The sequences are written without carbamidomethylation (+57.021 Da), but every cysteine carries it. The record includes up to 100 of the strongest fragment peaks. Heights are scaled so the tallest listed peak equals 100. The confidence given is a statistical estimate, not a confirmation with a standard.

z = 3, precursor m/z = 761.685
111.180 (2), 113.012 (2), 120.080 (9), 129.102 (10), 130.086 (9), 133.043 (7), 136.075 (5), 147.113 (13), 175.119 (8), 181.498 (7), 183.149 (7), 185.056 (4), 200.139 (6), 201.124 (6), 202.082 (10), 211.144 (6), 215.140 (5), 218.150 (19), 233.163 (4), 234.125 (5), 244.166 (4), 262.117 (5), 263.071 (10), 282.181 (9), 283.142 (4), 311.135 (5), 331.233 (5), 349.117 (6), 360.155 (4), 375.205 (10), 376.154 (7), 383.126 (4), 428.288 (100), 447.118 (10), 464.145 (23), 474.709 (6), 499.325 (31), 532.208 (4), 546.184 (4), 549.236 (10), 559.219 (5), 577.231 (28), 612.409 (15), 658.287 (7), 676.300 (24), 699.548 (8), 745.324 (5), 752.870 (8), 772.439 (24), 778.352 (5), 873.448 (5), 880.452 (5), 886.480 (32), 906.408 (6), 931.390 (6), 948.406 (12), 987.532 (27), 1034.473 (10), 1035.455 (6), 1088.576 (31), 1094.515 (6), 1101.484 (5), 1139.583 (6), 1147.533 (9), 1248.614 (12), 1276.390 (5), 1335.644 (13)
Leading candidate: SNM(+15.99)DIVSNASCTTNCLAPLAK
Estimated confidence: confident
Mods: oxidation on M3; Chemical formula: C91H155N27O35S3; Matched intensity: 75%; Cleavages seen: 17 of 20; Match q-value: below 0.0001; Neutral mass: 2282.033 Da
Peak annotations: 129.102 y1-H2O, 130.086 y1-NH3, 133.043 imm C(cam), 147.113 y1, 183.149 internal PL-CO, 185.056 b2-NH3, 200.139 y2-H2O, 201.124 y2-NH3, 202.082 b2, 211.144 internal PL, 218.150 y2, 263.071 internal M(+15.99)D, 282.181 internal LAP, 331.233 y3, 349.117 b3, 376.154 internal M(+15.99)DI, 428.288 y4, 447.118 b4-NH3, 464.145 b4, 499.325 y5, 549.236 a5, 559.219 b5-H2O, 577.231 b5, 612.409 y6, 658.287 b6-H2O, 676.300 b6, 745.324 b7-H2O, 772.439 y7, 886.480 y8, 931.390 b9-NH3, 948.406 b9, 987.532 y9, 1088.576 y10, 1248.614 y11, 1335.644 y12

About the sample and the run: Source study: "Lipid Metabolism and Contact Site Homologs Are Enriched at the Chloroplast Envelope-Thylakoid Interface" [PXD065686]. Origin (species): Lathyrus oleraceus. Sample conditions: material: chloroplast membrane fraction; extract: sucrose gradient membrane fraction, in-gel tryptic digest. Proteins were proteolysed with trypsin. The instrument was Orbitrap Eclipse.